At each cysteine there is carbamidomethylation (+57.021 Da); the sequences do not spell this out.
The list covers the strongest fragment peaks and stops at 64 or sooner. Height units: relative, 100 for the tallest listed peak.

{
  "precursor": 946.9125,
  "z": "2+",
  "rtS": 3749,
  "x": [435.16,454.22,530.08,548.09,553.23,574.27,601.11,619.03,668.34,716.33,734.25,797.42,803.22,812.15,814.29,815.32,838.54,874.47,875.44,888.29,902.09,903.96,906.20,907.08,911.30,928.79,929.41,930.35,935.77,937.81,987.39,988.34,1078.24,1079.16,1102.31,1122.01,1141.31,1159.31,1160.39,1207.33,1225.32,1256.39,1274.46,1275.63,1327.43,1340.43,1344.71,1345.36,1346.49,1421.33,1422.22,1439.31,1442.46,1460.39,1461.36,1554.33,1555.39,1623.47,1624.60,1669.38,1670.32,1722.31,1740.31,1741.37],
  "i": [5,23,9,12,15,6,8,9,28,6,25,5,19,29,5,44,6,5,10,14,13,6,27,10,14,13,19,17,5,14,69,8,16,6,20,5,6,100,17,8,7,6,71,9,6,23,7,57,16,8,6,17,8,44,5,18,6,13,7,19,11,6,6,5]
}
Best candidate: LGVYDADGDGDFDVDDAK(+6.02) (confidence 99%)
Formula: C74[13C]6H115N19O34
Calculated monoisotopic mass: 1891.8055 Da
Matched intensity: 86%
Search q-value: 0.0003
Source protein: Aspartyl/asparaginyl beta-hydroxylase (Asph, Q8BSY0)
Residues: 96-113
Precursor neutral mass: 1891.810 Da
Order taken from the database: L1-V3, G10-D11, A17-K18
Peak identities: 454.22 -> y4 | 553.23 -> y5 +V | 668.34 -> y6 +D | 815.32 -> y7 +F | 987.39 -> y9 +GD | 1102.31 -> y10 +D | 1159.31 -> y11 +G | 1274.46 -> y12 +D | 1345.36 -> y13 +A | 1460.39 -> y14 +D | 1623.47 -> y15 +Y | 812.15 -> y15(2+) | 548.09 -> b5 | 619.03 -> b6 +A | 734.25 -> b7 +D | 906.20 -> b9 +GD | 1078.24 -> b11 +GD | 1225.32 -> b12 +F | 1340.43 -> b13 +D | 1439.31 -> b14 +V | 1554.33 -> b15 +D | 1669.38 -> b16 +D | 797.42 -> y7-H2O | 1141.31 -> y11-H2O | 1256.39 -> y12-H2O | 1327.43 -> y13-H2O | 1442.46 -> y14-H2O | 803.22 -> y15-H2O(2+) | 530.08 -> b5-H2O | 601.11 -> b6-H2O | 716.33 -> b7-H2O | 888.29 -> b9-H2O | 1207.33 -> b12-H2O | 1421.33 -> b14-H2O | 937.81 -> p-H2O(2+) | 907.08 -> b9 iso1 | 988.34 -> y9 iso1 | 1079.16 -> b11 iso1 | 1160.39 -> y11 iso1 | 1275.63 -> y12 iso1 | 1346.49 -> y13 iso1 | 1422.22 -> b14-H2O iso1 | 1461.36 -> y14 iso1 | 1555.39 -> b15 iso1 | 1624.60 -> y15 iso1 | 1670.32 -> b16 iso1

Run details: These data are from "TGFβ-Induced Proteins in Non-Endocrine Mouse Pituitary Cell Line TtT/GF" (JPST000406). Taxon: Mus musculus. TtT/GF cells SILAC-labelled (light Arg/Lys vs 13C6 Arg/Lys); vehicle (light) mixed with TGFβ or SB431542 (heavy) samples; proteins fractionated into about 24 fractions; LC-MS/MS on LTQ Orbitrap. The sample: strain: TtT/GF; material: cultured cells; silac mix: vehicle (light) and SB431542 TGFβ receptor I inhibitor (heavy); fraction: fraction 17. Proteins were proteolysed with trypsin. Mass spectrometer used: LTQ Orbitrap. The fragment scans are low resolution (about ±0.5 m/z).